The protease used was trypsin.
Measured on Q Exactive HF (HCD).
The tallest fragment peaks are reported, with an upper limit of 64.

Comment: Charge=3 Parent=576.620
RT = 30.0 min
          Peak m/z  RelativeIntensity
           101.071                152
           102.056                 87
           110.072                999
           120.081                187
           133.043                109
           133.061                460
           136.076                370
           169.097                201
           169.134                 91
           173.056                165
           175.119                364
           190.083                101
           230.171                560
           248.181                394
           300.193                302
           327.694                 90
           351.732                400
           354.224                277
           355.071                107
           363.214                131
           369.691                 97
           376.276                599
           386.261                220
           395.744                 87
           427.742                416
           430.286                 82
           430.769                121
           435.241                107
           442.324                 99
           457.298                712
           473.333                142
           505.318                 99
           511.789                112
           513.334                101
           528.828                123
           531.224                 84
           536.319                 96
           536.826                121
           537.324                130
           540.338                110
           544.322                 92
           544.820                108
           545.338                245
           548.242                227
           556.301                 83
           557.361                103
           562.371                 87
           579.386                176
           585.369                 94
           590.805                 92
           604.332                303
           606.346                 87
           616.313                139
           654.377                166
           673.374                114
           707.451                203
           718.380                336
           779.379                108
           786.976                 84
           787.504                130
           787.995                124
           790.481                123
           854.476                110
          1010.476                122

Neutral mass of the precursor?
The value is 1726.838 Da, the product of (m/z − 1.00728) and 3.

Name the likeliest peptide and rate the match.
(+229.16)-GVAM(+15.99)NPVEHPFGGGN
Certainty: confident

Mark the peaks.
mz,ion
133.061,y1
190.083,y2
548.242,y6
1010.476,y10
386.261,b2
457.298,b3
604.332,b4
718.380,b5
590.805,b9^2
173.056,y2-NH3
531.224,y6-NH3
540.338,b4-CH4SO
654.377,b5-CH4SO
102.056,immonium E
110.072,immonium H
120.081,immonium F
230.171,tag ion

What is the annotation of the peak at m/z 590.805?
Ion b9^2 is the peak at m/z 590.805: the first 9 residues (GVAMNPVEH), charge 2+.

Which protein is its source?
Large ribosomal subunit protein uL2 (Rpl8, P62919), residues 201 to 215; it is shared, with other genes numbering 1.

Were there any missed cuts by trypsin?
No.